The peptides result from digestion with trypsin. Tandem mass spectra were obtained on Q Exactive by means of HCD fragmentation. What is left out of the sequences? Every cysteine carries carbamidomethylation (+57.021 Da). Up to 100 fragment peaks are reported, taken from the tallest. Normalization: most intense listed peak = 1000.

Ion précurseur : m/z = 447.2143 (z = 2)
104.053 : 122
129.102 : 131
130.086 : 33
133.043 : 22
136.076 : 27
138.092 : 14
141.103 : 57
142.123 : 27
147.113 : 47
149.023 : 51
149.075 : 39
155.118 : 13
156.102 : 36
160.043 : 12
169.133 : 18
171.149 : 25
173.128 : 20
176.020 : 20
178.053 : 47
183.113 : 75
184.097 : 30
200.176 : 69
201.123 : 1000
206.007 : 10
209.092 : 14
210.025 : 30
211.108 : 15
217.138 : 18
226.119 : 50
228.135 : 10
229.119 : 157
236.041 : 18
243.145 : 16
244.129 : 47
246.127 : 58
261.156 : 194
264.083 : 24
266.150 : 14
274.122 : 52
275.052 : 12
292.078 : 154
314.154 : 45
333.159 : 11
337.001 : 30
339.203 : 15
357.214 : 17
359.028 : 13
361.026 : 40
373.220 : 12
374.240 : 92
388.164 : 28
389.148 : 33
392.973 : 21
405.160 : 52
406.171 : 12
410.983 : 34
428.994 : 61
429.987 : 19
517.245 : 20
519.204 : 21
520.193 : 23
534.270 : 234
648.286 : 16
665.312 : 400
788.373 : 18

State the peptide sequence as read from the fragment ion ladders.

The neutral mass is 892.414 Da for the 2+ precursor at m/z 447.2143.

y-ion ladder, read starting at the C-terminus, from H2O plus a proton (19.018):
y1 147.113: +128.095 = K
y2 261.156: +114.043 = N
y3 374.240: +113.084 = L/I
y4 534.270: +160.030 = C(+57.02)
y5 665.312: +131.042 = M
Gap from the last y ion to MH+: 228.11 = possibly D + L/I, or E + V, or M + P

b fragments, read from the N-terminus, starting with one proton (1.007):
b2 229.119: +228.112 = possibly D + L/I, or E + V, or M + P
b4 520.193: +291.074 = possibly C(+57.02) + M
Going from the last b ion to the whole peptide (MH+ minus water): 355.22 = a gap that this step does not resolve

So far the sequence reads <228.112>MCLNK, with masses in place of the unread parts. Each L may be isoleucine.

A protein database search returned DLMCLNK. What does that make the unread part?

The gap of 228.112 is DL, calculated 228.111.
Peptide mass: 892.415 Da (calculated).

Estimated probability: 0.95
Identified fragments: {"147.113": "y1", "261.156": "y2", "374.240": "y3", "534.270": "y4", "665.312": "y5", "333.159": "y5^2+", "229.119": "b2", "520.193": "b4", "129.102": "y1-H2O", "130.086": "y1-NH3", "243.145": "y2-H2O", "244.129": "y2-NH3", "357.214": "y3-NH3", "517.245": "y4-NH3", "648.286": "y5-NH3", "211.108": "b2-H2O", "201.123": "a2", "228.135": "int LN", "246.127": "int CL-CO", "264.083": "int MC-CO", "274.122": "int CL", "292.078": "int MC", "388.164": "int CLN", "405.160": "int LMC", "519.204": "int MCLN", "104.053": "immonium M", "133.043": "immonium C(cam)"}